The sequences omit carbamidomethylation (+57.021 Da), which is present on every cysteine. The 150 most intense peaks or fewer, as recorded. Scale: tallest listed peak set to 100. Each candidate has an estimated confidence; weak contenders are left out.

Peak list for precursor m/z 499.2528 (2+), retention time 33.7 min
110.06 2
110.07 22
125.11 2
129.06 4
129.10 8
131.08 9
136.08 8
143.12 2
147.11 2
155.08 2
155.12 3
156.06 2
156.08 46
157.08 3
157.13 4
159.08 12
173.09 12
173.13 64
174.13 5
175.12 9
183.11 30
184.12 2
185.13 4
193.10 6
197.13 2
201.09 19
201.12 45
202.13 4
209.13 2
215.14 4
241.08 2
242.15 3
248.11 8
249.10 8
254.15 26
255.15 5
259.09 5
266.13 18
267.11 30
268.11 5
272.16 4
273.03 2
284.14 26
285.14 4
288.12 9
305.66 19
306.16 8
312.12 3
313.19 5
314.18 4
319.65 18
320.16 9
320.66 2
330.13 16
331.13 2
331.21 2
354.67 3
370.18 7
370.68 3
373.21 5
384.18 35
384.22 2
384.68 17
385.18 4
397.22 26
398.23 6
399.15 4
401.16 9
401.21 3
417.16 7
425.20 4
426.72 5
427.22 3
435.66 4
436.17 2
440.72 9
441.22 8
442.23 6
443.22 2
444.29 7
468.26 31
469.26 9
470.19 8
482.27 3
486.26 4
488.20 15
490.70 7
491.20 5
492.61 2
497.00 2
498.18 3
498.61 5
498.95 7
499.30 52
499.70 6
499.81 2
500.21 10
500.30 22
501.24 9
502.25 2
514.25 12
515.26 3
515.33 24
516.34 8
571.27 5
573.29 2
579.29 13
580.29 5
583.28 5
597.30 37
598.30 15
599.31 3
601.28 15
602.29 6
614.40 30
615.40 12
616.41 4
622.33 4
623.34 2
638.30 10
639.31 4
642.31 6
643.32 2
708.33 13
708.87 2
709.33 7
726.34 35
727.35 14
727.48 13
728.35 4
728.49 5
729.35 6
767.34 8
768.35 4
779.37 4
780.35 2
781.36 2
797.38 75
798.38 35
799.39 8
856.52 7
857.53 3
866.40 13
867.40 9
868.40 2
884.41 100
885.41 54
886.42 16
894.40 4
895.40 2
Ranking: {"ISAEEALQH": "confident"}
Modifications: none
Formula: C42H68N12O16
Precursor mass error: +3.4 ppm
Matched intensity: 62%
Bond coverage: 8 of 8
Organism: Homo sapiens
Neutral mass: 996.491 Da
Peak labels:
mz,ion
110.07,Imm-H
131.08,internal SA-CO
156.08,y1
157.08,y1 isotope
157.13,internal AL-CO
159.08,internal SA
173.09,internal AE-CO
173.13,a2
174.13,a2 isotope
183.11,b2-H2O
184.12,b2-H2O isotope
185.13,internal AL
201.09,internal AE
201.12,b2
202.13,b2 isotope
241.08,internal EE-H2O
242.15,internal LQ
254.15,b3-H2O
255.15,b3-H2O isotope
259.09,internal EE
266.13,y2-H2O
267.11,y2-NH3
268.11,y2-NH3 isotope
272.16,b3
284.14,y2
285.14,y2 isotope
288.12,internal SAE
312.12,internal AEE-H2O
313.19,internal ALQ
330.13,internal AEE
331.13,internal AEE isotope
354.67,y6-H2O++
397.22,y3
417.16,internal SAEE
442.23,internal EALQ
468.26,y4
469.26,y4 isotope
573.29,a6
579.29,y5-H2O
580.29,y5-H2O isotope
583.28,b6-H2O
597.30,y5
598.30,y5 isotope
599.31,y5 2nd isotope
601.28,b6
602.29,b6 isotope
708.33,y6-H2O
709.33,y6-H2O isotope
726.34,y6
727.35,y6 isotope
728.35,y6 2nd isotope
779.37,y7-H2O
780.35,y7-NH3
797.38,y7
798.38,y7 isotope
799.39,y7 2nd isotope
866.40,y8-H2O
867.40,y8-H2O isotope
868.40,y8-H2O 2nd isotope
884.41,y8
885.41,y8 isotope
886.42,y8 2nd isotope

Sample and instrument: Sample organism: Homo sapiens. Fragmentation | HCD.